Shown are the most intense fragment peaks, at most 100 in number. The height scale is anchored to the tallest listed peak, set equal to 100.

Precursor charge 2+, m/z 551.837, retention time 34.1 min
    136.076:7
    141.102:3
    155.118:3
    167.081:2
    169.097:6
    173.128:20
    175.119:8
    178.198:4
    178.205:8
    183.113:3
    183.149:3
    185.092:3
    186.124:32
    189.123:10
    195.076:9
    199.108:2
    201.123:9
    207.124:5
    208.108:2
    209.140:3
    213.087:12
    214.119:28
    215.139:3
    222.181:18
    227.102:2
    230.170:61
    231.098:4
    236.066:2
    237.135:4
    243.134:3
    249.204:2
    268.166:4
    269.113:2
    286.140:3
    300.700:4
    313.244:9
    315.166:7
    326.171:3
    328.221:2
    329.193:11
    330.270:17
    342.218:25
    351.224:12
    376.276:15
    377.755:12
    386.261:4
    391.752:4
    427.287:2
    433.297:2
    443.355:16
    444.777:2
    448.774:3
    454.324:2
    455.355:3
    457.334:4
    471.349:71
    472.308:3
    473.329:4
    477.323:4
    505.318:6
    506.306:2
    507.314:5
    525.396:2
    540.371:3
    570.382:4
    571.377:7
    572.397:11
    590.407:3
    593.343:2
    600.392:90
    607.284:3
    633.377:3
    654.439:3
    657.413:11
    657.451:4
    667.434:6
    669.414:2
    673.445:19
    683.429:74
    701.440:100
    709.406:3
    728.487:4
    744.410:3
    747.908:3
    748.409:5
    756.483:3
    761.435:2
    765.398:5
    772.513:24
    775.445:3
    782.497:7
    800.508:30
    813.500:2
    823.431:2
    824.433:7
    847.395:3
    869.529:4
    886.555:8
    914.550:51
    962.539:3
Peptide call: K(+229.16)IETVNVA
Confidence in the match: moderate
Could also be: -
Observed mass: 1101.659 Da
Peak annotations: 173.128 = internal TV-CO | 183.113 = internal TV-H2O | 186.124 = internal VN-CO | 189.123 = y2 | 201.123 = internal TV | 213.087 = internal ET-H2O | 214.119 = internal VN | 215.139 = internal IE-CO | 230.170 = tag ion | 231.098 = internal ET | 243.134 = internal IE | 286.140 = y3-NH3 | 315.166 = internal TVN | 330.270 = a1 | 342.218 = b4-H2O^2+ | 351.224 = b4^2+ | 391.752 = b5-H2O^2+ | 443.355 = a2 | 448.774 = b6-H2O^2+ | 454.324 = b2-NH3 | 471.349 = b2 | 507.314 = b7^2+ | 572.397 = a3 | 600.392 = b3 | 673.445 = a4 | 683.429 = b4-H2O | 701.440 = b4 | 772.513 = a5 | 782.497 = b5-H2O | 800.508 = b5 | 886.555 = a6 | 914.550 = b6

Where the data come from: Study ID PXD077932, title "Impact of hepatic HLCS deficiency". The analysed material came from Mus musculus. Recorded for this sample: run type: fraction series; material: liver; genotype: Hlcs floxed; time: 24 h fasted; tmt mix: eGFP-injected control and iCre-injected Hlcs liver knockout; fraction: 19. Protein cleavage by trypsin. Peptides were fragmented with HCD and the spectra were recorded on Orbitrap Fusion Lumos.